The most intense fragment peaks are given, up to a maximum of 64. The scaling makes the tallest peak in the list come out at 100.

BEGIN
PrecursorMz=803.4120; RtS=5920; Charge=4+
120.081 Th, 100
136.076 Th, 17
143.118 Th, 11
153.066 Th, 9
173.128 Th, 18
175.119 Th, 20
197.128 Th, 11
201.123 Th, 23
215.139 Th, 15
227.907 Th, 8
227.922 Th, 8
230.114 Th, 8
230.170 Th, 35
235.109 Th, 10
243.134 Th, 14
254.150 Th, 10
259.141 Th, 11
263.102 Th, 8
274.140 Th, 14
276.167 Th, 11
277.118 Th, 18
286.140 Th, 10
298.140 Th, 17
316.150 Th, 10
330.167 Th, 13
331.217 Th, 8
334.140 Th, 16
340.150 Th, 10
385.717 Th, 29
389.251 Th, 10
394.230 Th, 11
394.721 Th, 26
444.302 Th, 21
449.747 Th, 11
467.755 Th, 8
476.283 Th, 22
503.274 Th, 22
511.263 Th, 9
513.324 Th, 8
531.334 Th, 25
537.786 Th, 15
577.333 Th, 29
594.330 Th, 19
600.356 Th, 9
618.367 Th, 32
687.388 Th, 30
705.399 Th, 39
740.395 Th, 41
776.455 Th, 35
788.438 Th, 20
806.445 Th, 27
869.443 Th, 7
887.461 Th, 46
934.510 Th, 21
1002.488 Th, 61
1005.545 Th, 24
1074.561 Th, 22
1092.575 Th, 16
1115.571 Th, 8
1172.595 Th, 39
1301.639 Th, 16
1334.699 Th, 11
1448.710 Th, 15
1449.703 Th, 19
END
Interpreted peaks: y1 = 175.12, y2 = 276.17, y3 = 389.25, y4 = 476.28, y5 = 577.33, y6 = 740.40, y7 = 887.46, y8 = 1002.49, y9 = 1115.57, y10 = 1172.60, y11 = 1301.64, y12 = 1448.71, b1 = 331.22, b2 = 444.30, b3 = 531.33, b4 = 618.37, b5 = 705.40, b6 = 806.45, b7 = 934.51, b8 = 1005.55, b9 = 1092.58, b11 = 1334.70, y2-NH3 = 259.14, b3-H2O = 513.32, b4-H2O = 600.36, b5-H2O = 687.39, b6-H2O = 788.44, b9-H2O = 1074.56, int(LS-CO) = 173.13, int(IT-H2O) = 197.13, int(LS) = 201.12, int(IT) = 215.14, int(TQ) = 230.11, int(DF-CO) = 235.11, int(LE) = 243.13, int(DF) = 263.10, int(FE) = 277.12, int(GID) = 286.14, int(IDS-H2O) = 298.14, int(IDS) = 316.15, int(SLE) = 330.17, int(FEG) = 334.14, imm. F = 120.08, imm. Y = 136.08, whole tag = 230.17, y12+i = 1449.70
Match: [TMT6plex]-TLSSSTQASLEIDSLFEGIDFYTSITR
Confidence in the match: 0.99
Could also be: n/a
Mods: a TMT 6/10/11-plex tag on the N-terminus
Formula: C139[13C]4H225N32[15N]O50
Calculated monoisotopic mass: 3209.6183 Da
Precursor mass error: +0.2 ppm
Share of listed intensity explained: 79%
Bonds covered: 22 of 26
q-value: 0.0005
Observed mass: 3209.619 Da
Order taken from the database: L10-E11, I12-L15

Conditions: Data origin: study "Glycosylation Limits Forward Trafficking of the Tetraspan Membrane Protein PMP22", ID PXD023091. Derived from Homo sapiens. The study asks how N-glycosylation and ER quality control factors limit plasma membrane trafficking of PMP22 and its Charcot-Marie-Tooth disease variants. Myc-tagged wild type, glycosylation-deficient N41Q and unstable L16P PMP22 were expressed in HEK293 cells and co-immunoprecipitated with anti-myc beads; interacting proteins were quantified by TMT 6-plex against mock (untagged) controls. Sample details: strain: HEK293; material: cell lysate; treatment: anti-myc co-immunoprecipitation (PMP22 bait); extract: anti-myc immunoprecipitate; method: TMT 6-plex, MudPIT LC-MS/MS. The protease used was trypsin. Note that fragmentation was by HCD.